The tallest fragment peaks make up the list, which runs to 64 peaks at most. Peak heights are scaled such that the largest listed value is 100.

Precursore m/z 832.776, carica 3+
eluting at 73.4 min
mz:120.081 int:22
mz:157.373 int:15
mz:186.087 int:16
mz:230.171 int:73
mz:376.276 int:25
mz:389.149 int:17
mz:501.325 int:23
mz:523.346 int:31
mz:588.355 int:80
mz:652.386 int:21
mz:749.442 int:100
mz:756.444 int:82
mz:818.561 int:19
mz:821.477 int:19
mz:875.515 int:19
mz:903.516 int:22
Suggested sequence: [+229.1629]-VATSPAFTGQLC[+57.0215]DVAPEFK[+229.1629] - fairly high
PTMs: a TMT 6/10/11-plex tag on the N-terminus, carbamidomethylation on C12 and a TMT 6/10/11-plex tag on K19; Formula: C107[13C]8H180N24[15N]2O33S; Calculated monoisotopic mass: 2495.3136 Da; Bond coverage: 8 of 18; From protein: Atlastin-3 isoform X1 (atl3, A0AC58H670); Protein positions: 250-268; Species: Danio rerio; Precursor neutral mass: 2495.306 Da
Annotated peaks: 749.44 -> y_4, 756.44 -> b_6, 588.36 -> b_4, 230.17 -> whole tag, 523.35 -> y_2, 376.28 -> y_1, 501.33 -> b_3, 120.08 -> immonium F, 903.52 -> b_7, 652.39 -> y_3, 875.52 -> a_7, 389.15 -> LC[+57.0215]D internal, 186.09 -> GQ internal

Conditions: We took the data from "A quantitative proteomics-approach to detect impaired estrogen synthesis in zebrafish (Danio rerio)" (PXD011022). The specimen is from Danio rerio. Conditions of this sample: material: testis; time: 21 days exposure. Proteolysis was carried out with trypsin. The data come from Q Exactive.